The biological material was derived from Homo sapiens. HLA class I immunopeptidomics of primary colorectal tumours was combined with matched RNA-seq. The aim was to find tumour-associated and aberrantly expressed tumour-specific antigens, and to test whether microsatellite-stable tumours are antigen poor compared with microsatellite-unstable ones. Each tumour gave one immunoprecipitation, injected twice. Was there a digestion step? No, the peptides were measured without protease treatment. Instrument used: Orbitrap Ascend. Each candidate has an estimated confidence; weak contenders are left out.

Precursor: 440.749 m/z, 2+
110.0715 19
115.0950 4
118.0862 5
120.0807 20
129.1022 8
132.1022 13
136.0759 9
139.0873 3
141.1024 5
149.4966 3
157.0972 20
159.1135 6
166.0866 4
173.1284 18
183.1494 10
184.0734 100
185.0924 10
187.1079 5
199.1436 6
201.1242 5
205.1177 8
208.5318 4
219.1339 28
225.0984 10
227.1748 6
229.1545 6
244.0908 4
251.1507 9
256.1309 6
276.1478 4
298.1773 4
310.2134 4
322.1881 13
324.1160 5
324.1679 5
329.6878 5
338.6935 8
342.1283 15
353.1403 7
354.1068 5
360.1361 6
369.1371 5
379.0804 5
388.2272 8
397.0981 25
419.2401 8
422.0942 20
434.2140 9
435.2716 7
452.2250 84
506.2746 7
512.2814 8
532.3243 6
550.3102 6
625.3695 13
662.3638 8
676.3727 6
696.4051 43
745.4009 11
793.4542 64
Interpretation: SPALHIGSV
Est. probability: 0.99
Competing matches: -
Modified residues: none | Molecular formula: C39H65N11O12 | Monoisotopic mass: 879.4814 Da | Matched intensity: 36% | Bonds covered: 7 of 8 | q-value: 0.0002 | Precursor neutral mass: 879.483 Da
Peak labels: y1 (118.0862) | y2 (205.1177) | y5 (512.2814) | y6 (625.3695) | y7 (696.4051) | y8 (793.4542) | b2 (185.0924) | b3 (256.1309) | b5 (506.2746) | b7 (676.3727) | b7^2+ (338.6935) | y2-H2O (187.1079) | y8-H2O^2+ (388.2272) | b7-H2O^2+ (329.6878) | b8-H2O (745.4009) | a2 (157.0972) | int. ALH (322.1881) | int. PALH (419.2401) | int. ALHI (435.2716) | int. PALHI (532.3243) | H immonium (110.0715)